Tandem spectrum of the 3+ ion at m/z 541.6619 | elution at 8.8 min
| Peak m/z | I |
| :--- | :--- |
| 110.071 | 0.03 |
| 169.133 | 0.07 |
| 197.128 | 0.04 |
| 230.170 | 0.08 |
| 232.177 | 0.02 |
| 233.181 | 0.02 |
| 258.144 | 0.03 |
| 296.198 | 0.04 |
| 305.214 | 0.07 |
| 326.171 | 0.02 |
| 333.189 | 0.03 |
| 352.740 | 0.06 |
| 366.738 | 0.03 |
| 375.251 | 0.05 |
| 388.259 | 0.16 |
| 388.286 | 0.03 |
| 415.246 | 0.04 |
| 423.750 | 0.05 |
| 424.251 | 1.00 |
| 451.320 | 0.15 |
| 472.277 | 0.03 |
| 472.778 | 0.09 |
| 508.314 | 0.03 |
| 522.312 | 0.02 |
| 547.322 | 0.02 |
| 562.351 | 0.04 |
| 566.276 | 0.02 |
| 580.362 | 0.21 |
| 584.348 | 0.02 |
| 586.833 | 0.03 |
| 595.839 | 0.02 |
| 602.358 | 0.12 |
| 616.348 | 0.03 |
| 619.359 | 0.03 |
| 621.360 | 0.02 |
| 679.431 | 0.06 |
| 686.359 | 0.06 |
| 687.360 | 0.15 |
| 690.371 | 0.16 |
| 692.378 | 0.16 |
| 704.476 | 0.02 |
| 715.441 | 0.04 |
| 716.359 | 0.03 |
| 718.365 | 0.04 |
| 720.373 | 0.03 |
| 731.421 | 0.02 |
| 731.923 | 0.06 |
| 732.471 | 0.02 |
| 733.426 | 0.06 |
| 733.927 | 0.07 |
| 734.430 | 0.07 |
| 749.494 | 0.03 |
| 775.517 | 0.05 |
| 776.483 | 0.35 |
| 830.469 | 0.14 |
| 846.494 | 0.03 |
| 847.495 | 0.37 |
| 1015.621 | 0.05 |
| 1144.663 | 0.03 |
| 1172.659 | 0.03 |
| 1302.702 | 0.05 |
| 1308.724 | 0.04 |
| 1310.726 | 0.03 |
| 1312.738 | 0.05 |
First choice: [TMTpro]-RGTLDPVEK[TMTpro] - 99%
Modified residues: a TMTpro tag on the N-terminus and a TMTpro tag on K9 | Monoisotopic mass: 1621.9649 Da | Explained intensity: 59% | Bonds covered: 5 of 8 | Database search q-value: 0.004 | Protein's organism: Mus musculus | Cleavage: one end was not made by the enzyme | Order not shown by the fragments: R1-L4
Peaks accounted for:
int(PV-CO) 169.133
int(PV) 197.128
cleaved tag 305.214
int(LDP) 326.171
b4^2 366.738
b5-H2O^2 415.246
b5^2 424.251
y1 451.320
b6^2 472.778
b7^2 522.312
y2-H2O 562.351
y2 580.362
b8^2 586.833
b3-NH3 602.358
y3 679.431
a4 704.476
b4-NH3 715.441
b4 732.471
y4 776.483
b5-NH3 830.469
b5 847.495
y8-H2O 1144.663
b8 1172.659

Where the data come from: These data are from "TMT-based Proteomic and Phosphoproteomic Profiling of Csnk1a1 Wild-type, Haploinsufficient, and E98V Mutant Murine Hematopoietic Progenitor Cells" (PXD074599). Origin (species): Mus musculus. The study profiles the proteome and phosphoproteome of murine hematopoietic progenitor cells carrying different Csnk1a1 genotypes: wild type, heterozygous floxed, Cre-excised haploinsufficient (modelling del(5q) MDS) and the E98V point mutant. All genotypes were multiplexed with TMTpro 16-plex labelling, and the pooled peptides were high-pH fractionated, with phosphopeptides enriched for the phosphoproteome. Conditions of this sample: material: hematopoietic progenitor cells; extract: total proteome; mixed genotypes: Csnk1a1 wild type, heterozygous floxed, haploinsufficient, E98V mutant; fraction: 28. The sample was digested using trypsin. Acquisition: HCD on Orbitrap Exploris 480.